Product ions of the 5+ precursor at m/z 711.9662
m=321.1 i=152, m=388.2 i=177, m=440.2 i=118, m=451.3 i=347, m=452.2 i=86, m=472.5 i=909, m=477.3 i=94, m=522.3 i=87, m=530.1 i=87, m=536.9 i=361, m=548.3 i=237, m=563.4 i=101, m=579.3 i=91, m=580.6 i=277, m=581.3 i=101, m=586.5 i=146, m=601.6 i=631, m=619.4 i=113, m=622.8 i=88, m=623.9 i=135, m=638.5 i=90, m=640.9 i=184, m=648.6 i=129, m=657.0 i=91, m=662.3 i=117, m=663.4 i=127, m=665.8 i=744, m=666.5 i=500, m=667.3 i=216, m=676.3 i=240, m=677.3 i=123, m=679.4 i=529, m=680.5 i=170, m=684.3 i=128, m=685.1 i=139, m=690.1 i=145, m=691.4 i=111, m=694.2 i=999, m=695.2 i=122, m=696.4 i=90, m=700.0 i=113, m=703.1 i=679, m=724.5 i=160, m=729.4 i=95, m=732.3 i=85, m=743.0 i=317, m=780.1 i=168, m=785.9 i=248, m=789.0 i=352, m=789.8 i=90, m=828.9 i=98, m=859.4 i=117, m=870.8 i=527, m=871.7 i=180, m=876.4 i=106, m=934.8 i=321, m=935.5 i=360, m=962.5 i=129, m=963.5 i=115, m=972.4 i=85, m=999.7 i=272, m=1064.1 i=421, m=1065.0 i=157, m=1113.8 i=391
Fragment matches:
ion	m/z
y1	451.3
y2	522.3
y6++	472.5
y7++	536.9
y8++	601.6
y9++	665.8
b10++	724.5
b11++	789.0
b12++	870.8
b13++	934.8
b14++	999.7
b15++	1064.1
b16++	1113.8
a2	477.3
y11++ or b11-H2O++	780.1
y1 iso1	452.2
Interpretation: [TMTpro]-VTEGTIREEQEYEEEVEEEPRPAAK[TMTpro]
Confidence in the match: very high
Other contenders: none
Modified residues: a TMTpro tag on the N-terminus and a TMTpro tag on K25
Precursor error: +2.0 ppm
Share of listed intensity explained: 39%
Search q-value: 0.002
Source protein: Band 4.1-like protein 2 (EPB41L2, O43491)
Residues: 762-786
Species: Homo sapiens
Residues whose order the peaks leave open: V1-Q10, P20-A23

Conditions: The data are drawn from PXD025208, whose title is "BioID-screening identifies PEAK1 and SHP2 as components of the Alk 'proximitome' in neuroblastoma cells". In terms of species, the sample is from Homo sapiens. Conditions of this sample: strain: neuroblastoma cell line expressing inducible ALK-BirA*; material: cells; extract: streptavidin pull-down of biotinylated proteins. The peptides result from digestion with trypsin. Fragment spectra were generated by CID and measured on Orbitrap Fusion Lumos. Fragment m/z values are accurate only to about 0.5.